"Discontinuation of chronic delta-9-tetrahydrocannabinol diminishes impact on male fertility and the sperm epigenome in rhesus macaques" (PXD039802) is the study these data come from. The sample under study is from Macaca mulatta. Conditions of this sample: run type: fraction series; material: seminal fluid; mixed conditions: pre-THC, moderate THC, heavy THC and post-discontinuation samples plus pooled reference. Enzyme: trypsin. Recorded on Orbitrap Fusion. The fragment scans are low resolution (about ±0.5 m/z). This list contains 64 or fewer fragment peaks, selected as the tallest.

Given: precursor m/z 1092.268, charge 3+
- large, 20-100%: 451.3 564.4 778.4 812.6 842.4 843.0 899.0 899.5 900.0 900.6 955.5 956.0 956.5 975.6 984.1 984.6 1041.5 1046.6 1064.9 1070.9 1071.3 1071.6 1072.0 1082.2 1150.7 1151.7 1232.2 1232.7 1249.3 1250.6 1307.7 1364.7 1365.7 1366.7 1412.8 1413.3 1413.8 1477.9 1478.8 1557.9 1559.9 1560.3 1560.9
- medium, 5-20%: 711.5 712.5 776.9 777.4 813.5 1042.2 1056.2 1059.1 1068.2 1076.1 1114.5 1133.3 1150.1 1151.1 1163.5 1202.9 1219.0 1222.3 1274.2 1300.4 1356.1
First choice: [TMTpro]-NMLDK[TMTpro]VN[Deamidated]EMIIGGGM[Oxidation]AYTFLK[TMTpro]
Probability correct: 55%
Other candidates: [TMTpro]-NMLDK[TMTpro]VNEMIIGGGM[Oxidation]AYTFLK[TMTpro] via the M+1 peak (20%)
Deamidation and a 13C precursor both add about 1 Da.
Ions assigned, assuming the first:
- 451.3: y1
- 564.4: y2
- 711.5: y3
- 812.6: y4
- 975.6: y5
- 1046.6: y6
- 1250.6: y8
- 1307.7: y9
- 1364.7: y10
- 1477.9: y11
- 1249.3: y17(2+)
- 778.4: b4
- 777.4: b8(2+)
- 843.0: b9(2+)
- 899.5: b10(2+)
- 956.0: b11(2+)
- 984.6: b12(2+)
- 1041.5: b14(2+)
- 1150.7: b16(2+)
- 1232.2: b17(2+)
- 1356.1: b19(2+)
- 1412.8: b20(2+)
- 813.5: y4 isotope
- 1365.7: y10 isotope